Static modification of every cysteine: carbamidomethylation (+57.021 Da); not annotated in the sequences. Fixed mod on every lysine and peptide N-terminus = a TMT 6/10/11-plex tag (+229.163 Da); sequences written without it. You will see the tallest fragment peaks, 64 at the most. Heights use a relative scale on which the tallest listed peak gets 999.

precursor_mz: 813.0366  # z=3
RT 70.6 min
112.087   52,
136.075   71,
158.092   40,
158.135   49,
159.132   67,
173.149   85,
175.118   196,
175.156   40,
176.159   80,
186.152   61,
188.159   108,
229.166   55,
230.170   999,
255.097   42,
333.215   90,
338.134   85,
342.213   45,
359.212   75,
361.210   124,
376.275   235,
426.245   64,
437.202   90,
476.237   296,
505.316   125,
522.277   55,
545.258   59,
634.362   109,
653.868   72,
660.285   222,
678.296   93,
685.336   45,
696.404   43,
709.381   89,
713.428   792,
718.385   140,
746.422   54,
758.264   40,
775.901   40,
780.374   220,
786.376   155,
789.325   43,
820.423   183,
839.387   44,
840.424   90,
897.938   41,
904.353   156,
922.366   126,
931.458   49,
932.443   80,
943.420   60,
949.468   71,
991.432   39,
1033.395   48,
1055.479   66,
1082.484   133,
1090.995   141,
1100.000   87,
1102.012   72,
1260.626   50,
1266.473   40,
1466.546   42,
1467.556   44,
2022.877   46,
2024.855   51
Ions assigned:
| m/z | ion |
|---|---|
| 376.275 | y(1) +K |
| 505.316 | y(2) +E |
| 634.362 | y(3) +E |
| 820.423 | y(5) +GE |
| 949.468 | y(6) +E |
| 653.868 | y(7)++ +K |
| 718.385 | y(8)++ +E |
| 775.901 | y(9)++ +D |
| 840.424 | y(10)++ +E |
| 897.938 | y(11)++ +D |
| 361.210 | b(1) +M |
| 476.237 | b(2) +D |
| 758.264 | b(4) +S[Phospho]D |
| 931.458 | y(6)-H2O |
| 932.443 | y(6)-NH3 |
| 709.381 | y(8)-H2O++ |
| 545.258 | b(3)-H3PO4 |
| 660.285 | b(4)-H3PO4 |
| 789.325 | b(5)-H3PO4 |
| 904.353 | b(6)-H3PO4 |
| 1033.395 | b(7)-H3PO4 |
| 333.215 | a(1) |
| 780.374 | prec-H3PO4+++ |
| 230.170 | cleaved tag |
Top candidate: MDS[Phospho]DEDEKEGEEEK
Confidence: confident
Other possibilities: none
Mass error: +0.8 ppm; Explained intensity: 50%; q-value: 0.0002; Protein: Protein IWS1 homolog (IWS1, Q96ST2); Protein positions: 375-388; Protein's organism: Homo sapiens; Precursor neutral mass: 2436.088 Da

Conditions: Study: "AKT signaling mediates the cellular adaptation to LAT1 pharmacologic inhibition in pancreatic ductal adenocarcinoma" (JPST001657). The sample was prepared from Homo sapiens. Experimental condition: strain: MIA PaCa-2; material: cells. The digesting enzyme was trypsin. Measured on Q Exactive.